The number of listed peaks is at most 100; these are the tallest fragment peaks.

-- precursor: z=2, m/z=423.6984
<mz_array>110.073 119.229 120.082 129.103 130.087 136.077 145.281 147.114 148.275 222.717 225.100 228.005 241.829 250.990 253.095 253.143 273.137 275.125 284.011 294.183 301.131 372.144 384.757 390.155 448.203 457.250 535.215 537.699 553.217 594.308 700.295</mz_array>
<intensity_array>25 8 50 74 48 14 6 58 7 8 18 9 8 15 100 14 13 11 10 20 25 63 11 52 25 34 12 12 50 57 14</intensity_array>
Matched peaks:
  147.114 y1 +K
  294.183 y2 +F
  457.250 y3 +Y
  594.308 y4 +H
  253.095 b2 +DH
  390.155 b3 +H
  553.217 b4 +Y
  700.295 b5 +F
  129.103 y1-H2O
  130.087 y1-NH3
  372.144 b3-H2O
  225.100 a2
  273.137 internal HY-CO
  275.125 internal HH
  301.131 internal HY
  448.203 internal HYF
  110.073 immonium H
  120.082 immonium F
  136.077 immonium Y
Ranking:
  DHHYFK	90%
Modified residues: none
Molecular formula: C40H51N11O10
Theoretical neutral mass: 845.3820 Da
Share of listed intensity explained: 86%
Cleavages seen: 4 of 5
Organism: Homo sapiens

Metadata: Species sampled: Homo sapiens. Digestion: trypsin. Fragmentation: HCD.